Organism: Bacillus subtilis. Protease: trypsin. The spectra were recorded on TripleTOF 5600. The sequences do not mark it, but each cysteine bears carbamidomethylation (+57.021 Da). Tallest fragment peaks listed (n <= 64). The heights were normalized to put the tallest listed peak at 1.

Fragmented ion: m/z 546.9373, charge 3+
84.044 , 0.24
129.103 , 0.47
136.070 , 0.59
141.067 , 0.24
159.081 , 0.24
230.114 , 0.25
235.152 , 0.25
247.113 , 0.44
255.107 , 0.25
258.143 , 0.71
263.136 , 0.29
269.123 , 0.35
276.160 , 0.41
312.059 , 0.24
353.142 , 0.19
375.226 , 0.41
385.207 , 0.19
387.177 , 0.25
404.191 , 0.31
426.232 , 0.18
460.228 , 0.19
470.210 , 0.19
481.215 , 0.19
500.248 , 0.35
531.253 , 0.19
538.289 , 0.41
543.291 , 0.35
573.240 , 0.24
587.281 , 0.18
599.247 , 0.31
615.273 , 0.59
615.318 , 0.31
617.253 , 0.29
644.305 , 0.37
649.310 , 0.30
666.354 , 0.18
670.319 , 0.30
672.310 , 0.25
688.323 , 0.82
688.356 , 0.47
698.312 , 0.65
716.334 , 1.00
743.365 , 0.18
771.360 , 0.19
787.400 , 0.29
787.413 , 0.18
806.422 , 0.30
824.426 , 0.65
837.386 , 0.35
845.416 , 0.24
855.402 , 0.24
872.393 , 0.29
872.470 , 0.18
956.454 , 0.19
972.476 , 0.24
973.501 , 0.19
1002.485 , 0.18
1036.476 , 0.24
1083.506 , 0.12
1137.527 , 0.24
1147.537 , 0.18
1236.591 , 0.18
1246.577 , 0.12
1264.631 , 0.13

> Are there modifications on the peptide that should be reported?
None.

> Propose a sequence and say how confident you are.
  VEDRDTVGTQYVEK	98%

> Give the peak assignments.
  84.04 imm(E-H2O)
  129.10 y1-H2O
  258.14 y2-H2O
  276.16 y2
  375.23 y3
  404.19 y7-NH3++
  500.25 b4
  538.29 y4
  587.28 a5
  615.27 b5
  649.31 y5-NH3
  666.35 y5
  698.31 b6-H2O
  716.33 b6
  806.42 y7-H2O
  824.43 y7
  855.40 b8-NH3
  956.45 b9-NH3
  1083.51 b10-H2O
  1246.58 b11-H2O

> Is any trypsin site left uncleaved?
Missed cleavages: 1; C-terminal to R4.

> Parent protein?
Uncharacterized protein YxkC (yxkC, P94356), residues 64 to 77.